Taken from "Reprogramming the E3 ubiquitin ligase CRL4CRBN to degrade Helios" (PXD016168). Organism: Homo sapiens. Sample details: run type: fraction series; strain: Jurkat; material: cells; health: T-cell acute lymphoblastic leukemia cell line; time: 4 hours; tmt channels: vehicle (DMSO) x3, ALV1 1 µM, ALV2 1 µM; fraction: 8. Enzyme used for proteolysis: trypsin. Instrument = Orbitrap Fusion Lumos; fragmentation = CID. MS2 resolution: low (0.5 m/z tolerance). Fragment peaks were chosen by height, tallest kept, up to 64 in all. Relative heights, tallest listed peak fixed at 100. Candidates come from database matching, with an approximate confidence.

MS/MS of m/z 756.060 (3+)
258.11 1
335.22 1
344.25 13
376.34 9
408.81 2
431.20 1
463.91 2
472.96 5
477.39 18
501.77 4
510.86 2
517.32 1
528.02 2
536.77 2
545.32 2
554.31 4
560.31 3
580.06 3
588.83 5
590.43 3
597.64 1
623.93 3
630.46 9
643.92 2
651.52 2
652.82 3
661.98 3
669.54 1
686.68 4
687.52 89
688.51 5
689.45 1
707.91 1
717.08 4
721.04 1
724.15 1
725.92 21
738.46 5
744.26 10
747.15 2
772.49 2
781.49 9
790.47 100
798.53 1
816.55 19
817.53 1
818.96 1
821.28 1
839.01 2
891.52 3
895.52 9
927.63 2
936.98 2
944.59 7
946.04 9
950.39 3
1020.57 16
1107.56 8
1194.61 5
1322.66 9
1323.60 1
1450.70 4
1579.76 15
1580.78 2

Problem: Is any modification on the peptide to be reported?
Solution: Yes, the peptide carries a TMT 6/10/11-plex tag on the N-terminus, carbamidomethylation on C5 and a TMT 6/10/11-plex tag on K16.

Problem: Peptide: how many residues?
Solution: Its length is 16 residues.

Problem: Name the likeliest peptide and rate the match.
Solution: [TMT6plex]-EGTIC[Carbamidomethyl]TESSQQEPITK[TMT6plex]
Est. probability: 99%

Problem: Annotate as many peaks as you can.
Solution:
- 344.25: y4++
- 376.34: y1
- 408.81: y5++
- 472.96: y6++
- 477.39: y2
- 510.86: b7++
- 517.32: b3
- 554.31: b8++
- 588.83: b9-H2O++
- 590.43: y3
- 623.93: y9++
- 630.46: b4
- 652.82: b10-H2O++
- 661.98: b10++
- 687.52: y4
- 717.08: b11-H2O++
- 725.92: b11++
- 772.49: b5-H2O
- 781.49: b12-H2O++
- 790.47: b5 or b12++
- 816.55: y5
- 817.53: y5 iso1
- 891.52: b6
- 895.52: b14++
- 944.59: y6
- 1020.57: b7
- 1107.56: b8
- 1194.61: b9
- 1322.66: b10
- 1323.60: b10 iso1
- 1450.70: b11
- 1579.76: b12
- 1580.78: b12 iso1

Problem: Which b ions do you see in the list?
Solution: b3, b4, b6, b7, b8, b9, b10, b11, b12 and b14.

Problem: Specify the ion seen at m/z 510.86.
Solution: m/z 510.86 represents b7++, namely the first 7 residues (EGTICTE), charge 2+.

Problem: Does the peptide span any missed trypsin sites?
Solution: Zero missed sites.

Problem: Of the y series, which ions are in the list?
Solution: y1, y2, y3, y4, y5, y6 and y9.